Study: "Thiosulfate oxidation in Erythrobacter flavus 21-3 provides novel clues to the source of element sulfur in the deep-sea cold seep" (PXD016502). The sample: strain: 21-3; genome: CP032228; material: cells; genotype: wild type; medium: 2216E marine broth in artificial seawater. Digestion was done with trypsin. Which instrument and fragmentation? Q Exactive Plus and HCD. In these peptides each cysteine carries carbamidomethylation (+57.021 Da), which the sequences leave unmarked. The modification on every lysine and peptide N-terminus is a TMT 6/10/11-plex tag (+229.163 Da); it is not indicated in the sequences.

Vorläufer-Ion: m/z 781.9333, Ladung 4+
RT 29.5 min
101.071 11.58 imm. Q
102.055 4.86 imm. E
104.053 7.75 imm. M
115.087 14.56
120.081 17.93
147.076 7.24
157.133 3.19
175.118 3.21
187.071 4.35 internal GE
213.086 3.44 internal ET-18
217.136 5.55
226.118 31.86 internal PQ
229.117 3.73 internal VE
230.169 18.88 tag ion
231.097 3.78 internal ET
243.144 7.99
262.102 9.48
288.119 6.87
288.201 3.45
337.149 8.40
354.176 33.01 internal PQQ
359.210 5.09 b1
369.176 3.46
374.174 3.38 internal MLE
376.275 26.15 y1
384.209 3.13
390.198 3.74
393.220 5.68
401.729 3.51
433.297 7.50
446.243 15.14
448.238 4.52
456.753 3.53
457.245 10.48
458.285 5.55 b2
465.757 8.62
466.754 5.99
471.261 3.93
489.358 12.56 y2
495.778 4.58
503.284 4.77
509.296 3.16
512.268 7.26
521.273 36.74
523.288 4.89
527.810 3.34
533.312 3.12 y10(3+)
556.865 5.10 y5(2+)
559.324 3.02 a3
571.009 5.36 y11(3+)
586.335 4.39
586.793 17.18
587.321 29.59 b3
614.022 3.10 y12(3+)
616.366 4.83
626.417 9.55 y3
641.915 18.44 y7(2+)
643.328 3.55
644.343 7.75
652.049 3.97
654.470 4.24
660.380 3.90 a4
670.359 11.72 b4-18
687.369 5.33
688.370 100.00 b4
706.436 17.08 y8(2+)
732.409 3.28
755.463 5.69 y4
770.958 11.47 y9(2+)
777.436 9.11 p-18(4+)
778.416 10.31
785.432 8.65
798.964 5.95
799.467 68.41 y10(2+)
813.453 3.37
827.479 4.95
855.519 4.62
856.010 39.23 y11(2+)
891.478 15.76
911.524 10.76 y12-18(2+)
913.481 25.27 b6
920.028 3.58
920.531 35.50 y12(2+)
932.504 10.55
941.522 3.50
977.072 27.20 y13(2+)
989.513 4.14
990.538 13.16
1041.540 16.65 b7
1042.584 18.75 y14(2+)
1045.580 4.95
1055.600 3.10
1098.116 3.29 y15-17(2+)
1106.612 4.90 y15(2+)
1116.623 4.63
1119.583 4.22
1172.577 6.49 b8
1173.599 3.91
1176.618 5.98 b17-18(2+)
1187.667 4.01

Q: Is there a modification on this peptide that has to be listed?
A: None to report.

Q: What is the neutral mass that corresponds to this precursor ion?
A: Multiplying (m/z − 1.00728) by 4 gives a neutral mass of 3123.704 Da.

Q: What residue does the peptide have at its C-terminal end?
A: Lysine [K].

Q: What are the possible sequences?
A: {"EVETPQQMLELGEEGLKEHIK": 0.99}
Further peaks fit a co-eluting peptide: VGAELQNLLALPDPAPTVHR (3+), giving 175.118 -> y1 | 586.335 -> b4 | 827.479 -> b6 | 941.522 -> b7 | 989.513 -> y9